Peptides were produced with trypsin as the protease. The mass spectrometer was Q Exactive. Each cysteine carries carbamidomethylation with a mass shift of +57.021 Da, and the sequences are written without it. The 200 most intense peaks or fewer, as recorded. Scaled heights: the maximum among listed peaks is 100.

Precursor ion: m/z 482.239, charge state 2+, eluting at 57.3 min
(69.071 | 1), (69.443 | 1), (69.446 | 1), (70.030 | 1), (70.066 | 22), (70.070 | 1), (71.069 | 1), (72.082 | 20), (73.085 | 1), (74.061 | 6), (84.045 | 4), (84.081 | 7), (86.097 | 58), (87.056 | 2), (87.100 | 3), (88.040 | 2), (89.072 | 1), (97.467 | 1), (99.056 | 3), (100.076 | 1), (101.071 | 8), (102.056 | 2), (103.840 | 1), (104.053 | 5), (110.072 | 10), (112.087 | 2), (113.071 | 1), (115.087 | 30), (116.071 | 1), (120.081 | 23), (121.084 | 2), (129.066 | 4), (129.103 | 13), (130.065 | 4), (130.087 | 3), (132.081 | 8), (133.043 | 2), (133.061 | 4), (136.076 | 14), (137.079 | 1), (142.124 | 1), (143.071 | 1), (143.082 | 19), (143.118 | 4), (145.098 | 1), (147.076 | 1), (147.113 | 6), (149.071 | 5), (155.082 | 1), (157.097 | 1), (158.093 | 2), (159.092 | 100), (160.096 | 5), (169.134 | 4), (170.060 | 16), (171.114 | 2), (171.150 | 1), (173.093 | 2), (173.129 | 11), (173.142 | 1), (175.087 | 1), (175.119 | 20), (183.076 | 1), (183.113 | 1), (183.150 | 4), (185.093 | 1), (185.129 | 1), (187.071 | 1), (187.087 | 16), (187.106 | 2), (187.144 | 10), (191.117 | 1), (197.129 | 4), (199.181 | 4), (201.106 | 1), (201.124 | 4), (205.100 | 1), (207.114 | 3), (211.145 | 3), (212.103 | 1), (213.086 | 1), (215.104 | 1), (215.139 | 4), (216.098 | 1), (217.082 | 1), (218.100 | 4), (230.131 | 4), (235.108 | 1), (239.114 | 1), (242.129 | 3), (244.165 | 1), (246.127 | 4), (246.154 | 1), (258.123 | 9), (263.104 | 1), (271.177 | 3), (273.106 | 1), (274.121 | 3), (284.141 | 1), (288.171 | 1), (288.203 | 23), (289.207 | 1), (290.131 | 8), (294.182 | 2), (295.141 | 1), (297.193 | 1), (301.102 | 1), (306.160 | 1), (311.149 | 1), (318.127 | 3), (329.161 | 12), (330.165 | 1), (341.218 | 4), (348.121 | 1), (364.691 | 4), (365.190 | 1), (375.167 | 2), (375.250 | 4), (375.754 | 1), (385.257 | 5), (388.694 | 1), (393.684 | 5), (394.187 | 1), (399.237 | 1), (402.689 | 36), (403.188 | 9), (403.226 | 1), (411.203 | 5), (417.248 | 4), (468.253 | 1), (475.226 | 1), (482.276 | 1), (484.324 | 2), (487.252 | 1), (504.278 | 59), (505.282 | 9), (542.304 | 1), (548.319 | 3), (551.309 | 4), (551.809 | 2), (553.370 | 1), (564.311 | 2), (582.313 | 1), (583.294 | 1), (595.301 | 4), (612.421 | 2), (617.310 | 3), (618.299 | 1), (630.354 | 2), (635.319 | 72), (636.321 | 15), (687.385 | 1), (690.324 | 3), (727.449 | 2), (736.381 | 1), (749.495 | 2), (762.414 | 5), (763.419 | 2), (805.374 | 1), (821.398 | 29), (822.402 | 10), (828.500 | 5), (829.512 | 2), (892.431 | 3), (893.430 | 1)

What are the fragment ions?
175.119,y1+
288.203,y2+
417.248,y3+
504.278,y4+
635.319,y5+
821.398,y6+
411.203,y6++
892.431,y7+
143.082,b2+
329.161,b3+
158.093,y1-NH3+
271.177,y2-NH3+
399.237,y3-H2O+
487.252,y4-NH3+
617.310,y5-H2O+
402.689,y6-NH3++
311.149,b3-H2O+
115.087,a2+
217.082,SE internal
230.131,AW-CO internal
258.123,AW internal
290.131,WM-CO internal
318.127,WM internal
330.165,SEI internal
348.121,MSE internal
84.045,immonium E-H2O
86.097,immonium L/I
102.056,immonium E
104.053,immonium M
112.087,immonium R-NH3
159.092,immonium W
87.100,immonium L/I isotope
160.096,immonium W isotope
289.207,y2+ isotope
403.188,y6-NH3++ isotope
505.282,y4+ isotope
636.321,y5+ isotope
822.402,y6+ isotope
893.430,y7+ isotope

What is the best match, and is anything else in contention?
AAWMSEIR
Estimated probability: 0.99